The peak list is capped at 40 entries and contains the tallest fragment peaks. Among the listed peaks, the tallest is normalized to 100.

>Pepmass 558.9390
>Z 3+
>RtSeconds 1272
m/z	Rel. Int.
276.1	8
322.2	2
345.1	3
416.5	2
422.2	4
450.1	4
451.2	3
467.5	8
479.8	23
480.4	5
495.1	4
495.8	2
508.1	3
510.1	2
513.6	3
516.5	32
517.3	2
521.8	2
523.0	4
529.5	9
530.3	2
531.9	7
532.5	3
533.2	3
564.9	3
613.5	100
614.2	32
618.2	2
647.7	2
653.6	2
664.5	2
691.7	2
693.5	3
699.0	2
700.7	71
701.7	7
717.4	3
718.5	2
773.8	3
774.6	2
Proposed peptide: AGM[Oxidation]C[Propionamide]PAVGSSPTRPTR (75%); else other (25%)
Neutral mass: 1673.795 Da
Assignments: 450.1 [b4] | 479.8 [y9^2+] | 516.5 [y14^3+] | 529.5 [y10^2+ or y4] | 613.5 [y12^2+] | 618.2 [b6] | 700.7 [y13^2+ or b14^2+] | 717.4 [b7] | 773.8 [y14^2+]

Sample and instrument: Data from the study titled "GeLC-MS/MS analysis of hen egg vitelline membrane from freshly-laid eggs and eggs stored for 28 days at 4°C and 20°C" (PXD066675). Species of origin: Gallus gallus. The protease used was trypsin. The spectra were recorded on LTQ Orbitrap Velos. Fragments were measured at unit resolution, so match them within 0.5 m/z.